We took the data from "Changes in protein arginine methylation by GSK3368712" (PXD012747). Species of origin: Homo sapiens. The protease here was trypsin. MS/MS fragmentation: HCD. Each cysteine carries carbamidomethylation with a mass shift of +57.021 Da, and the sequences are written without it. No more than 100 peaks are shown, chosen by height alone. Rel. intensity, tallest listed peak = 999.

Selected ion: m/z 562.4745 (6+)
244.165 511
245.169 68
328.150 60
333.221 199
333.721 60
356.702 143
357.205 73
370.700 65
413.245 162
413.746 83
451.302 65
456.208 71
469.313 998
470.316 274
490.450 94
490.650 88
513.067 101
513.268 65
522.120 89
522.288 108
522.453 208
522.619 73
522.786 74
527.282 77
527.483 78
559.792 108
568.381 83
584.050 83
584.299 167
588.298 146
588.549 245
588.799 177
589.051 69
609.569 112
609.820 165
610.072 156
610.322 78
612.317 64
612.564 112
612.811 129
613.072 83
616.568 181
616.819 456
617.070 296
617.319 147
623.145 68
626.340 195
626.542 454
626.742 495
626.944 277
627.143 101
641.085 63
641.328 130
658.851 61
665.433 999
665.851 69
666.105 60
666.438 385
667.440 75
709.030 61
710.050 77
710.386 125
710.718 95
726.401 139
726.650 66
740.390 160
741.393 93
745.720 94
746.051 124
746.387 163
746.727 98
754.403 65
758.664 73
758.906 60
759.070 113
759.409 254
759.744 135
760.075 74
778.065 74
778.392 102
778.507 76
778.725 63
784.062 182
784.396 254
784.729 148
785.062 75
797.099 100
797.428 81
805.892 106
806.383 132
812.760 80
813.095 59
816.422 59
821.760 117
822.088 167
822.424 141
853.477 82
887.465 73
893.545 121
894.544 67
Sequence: [Acetyl]-SIPETQKGVIFYESHGKLEYKDIPVPKPK
Assignment confidence: strong, 90%
Modifications: acetylation on the N-terminus
Precursor mass error: +0.4 ppm
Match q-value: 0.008
Source protein: Alcohol dehydrogenase 1 (ADH1, P00330)
Taxon: Saccharomyces cerevisiae
Residues whose order the peaks leave open: S1-I2, P3-I10, Y12-K21, D22-I23, P26-K27, P28-K29
Assignments: y2 at 244.17; y2 iso1 at 245.17; int. PET at 328.15; y6 2+ at 333.22; y6 2+ iso1 at 333.72; y4-H2O at 451.30; int. PETQ at 456.21; y4 at 469.31; y4 iso1 at 470.32; y27 6+ at 522.12; y27 6+ iso1 at 522.29; y27 6+ iso2 at 522.45; y27 6+ iso3 at 522.62; y5 at 568.38; int. PETQK at 584.30; int. PETQKG at 641.33; y6 at 665.43; y6 iso1 at 666.44; y6 iso2 at 667.44; y18 3+ at 710.05; y18 3+ iso1 at 710.39; y18 3+ iso2 at 710.72; y19 3+ at 759.07; y19 3+ iso1 at 759.41; y19 3+ iso2 at 759.74; y19 3+ iso3 at 760.08; y8 at 893.55; y8 iso1 at 894.54